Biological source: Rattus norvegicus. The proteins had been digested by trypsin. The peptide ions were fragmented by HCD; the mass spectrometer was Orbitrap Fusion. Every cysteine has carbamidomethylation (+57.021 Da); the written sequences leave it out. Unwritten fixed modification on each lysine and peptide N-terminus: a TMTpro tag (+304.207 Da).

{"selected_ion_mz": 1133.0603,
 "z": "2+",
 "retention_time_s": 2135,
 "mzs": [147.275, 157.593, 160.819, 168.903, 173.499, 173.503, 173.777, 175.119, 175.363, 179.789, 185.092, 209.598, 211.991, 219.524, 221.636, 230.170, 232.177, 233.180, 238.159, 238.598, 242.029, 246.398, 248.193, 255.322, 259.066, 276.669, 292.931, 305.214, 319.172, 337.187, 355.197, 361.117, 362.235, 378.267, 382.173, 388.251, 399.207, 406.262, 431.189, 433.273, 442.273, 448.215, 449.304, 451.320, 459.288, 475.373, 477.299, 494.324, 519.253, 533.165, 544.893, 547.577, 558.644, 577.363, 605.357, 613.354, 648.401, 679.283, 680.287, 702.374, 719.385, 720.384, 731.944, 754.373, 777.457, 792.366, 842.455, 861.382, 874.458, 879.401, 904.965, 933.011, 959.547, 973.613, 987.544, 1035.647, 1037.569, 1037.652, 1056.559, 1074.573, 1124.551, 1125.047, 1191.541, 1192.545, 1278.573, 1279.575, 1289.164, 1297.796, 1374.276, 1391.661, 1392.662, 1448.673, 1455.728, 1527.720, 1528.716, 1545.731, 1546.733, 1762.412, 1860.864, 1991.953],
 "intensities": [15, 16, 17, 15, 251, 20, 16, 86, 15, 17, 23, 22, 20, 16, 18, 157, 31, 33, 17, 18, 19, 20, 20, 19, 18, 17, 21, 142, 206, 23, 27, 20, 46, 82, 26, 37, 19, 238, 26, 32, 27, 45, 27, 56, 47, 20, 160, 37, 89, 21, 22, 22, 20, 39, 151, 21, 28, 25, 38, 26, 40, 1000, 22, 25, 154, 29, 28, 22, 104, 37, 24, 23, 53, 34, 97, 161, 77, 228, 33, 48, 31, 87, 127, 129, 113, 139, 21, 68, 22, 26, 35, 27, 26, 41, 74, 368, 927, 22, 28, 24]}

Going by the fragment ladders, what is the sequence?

Converting the precursor at m/z 1133.0603 (2+) to neutral mass gives 2264.106 Da.

y series, C-terminal end first, starting from the mass of water plus a proton (19.018):
y1 175.119: +156.101 = R
y3 319.172: +144.053 = perhaps G + S (order unknown)
y4 448.215: +129.043 = E
y5 519.253: +71.038 = A
y6 679.283: +160.030 = C(+57.02)
y7 792.366: +113.083 = L/I
y8 879.401: +87.035 = S
y ion 1191.541: +312.140 = residues not identified by this step
y ion 1278.573: +87.032 = S
y ion 1391.661: +113.088 = L/I
y ion 1448.673: +57.012 = G
y ion 1545.731: +97.058 = P
MH+ exceeds the last y ion by 719.38, corresponding to residues not identified by this step

b ions read from the N-terminal end; the starting point is a proton (1.007):
b1 406.262: +405.255 = T with the terminal +304.21
b2 477.299: +71.037 = A
b3 605.357: +128.058 = Q
b4 720.384: +115.027 = D
b6 874.458: +154.074 = perhaps G + P (order unknown)
b7 987.544: +113.086 = L/I
b8 1074.573: +87.029 = S

Together the steps give TAQDPGLS[312.140 Da]SLCAE[144.053 Da]R, with each open stretch written as its mass. L is written for L/I.

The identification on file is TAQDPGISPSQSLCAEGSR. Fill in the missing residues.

312.140 Da is PSQ, whose residues add up to 312.143.
144.053 Da is GS, whose residues add up to 144.053.
Total: 2264.103 Da calculated, 2264.106 Da from the precursor.

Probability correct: 99%
Peak identities: y1 175.119 | y3 319.172 | y4 448.215 | y5 519.253 | y6 679.283 | y7 792.366 | y8 879.401 | y11 1191.541 | y12 1278.573 | y13 1391.661 | y14 1448.673 | y15 1545.731 | b1 406.262 | b2 477.299 | b3 605.357 | b4 720.384 | b6 874.458 | b7 987.544 | b8 1074.573 | y4-NH3 431.189 | y8-H2O 861.382 | y15-H2O 1527.720 | y15-NH3 1528.716 | b2-H2O 459.288 | b4-H2O 702.374 | b8-H2O 1056.559 | b12-H2O 1455.728 | a1 378.267 | a2 449.304 | a3 577.363 | a7 959.547 | parent-NH3++ 1124.551 | internal-SP 185.092 | internal-PGIS 355.197 | internal-CAE 361.117 | tag ion 305.214 | y11 isotope 1192.545 | y12 isotope 1279.575 | y13 isotope 1392.662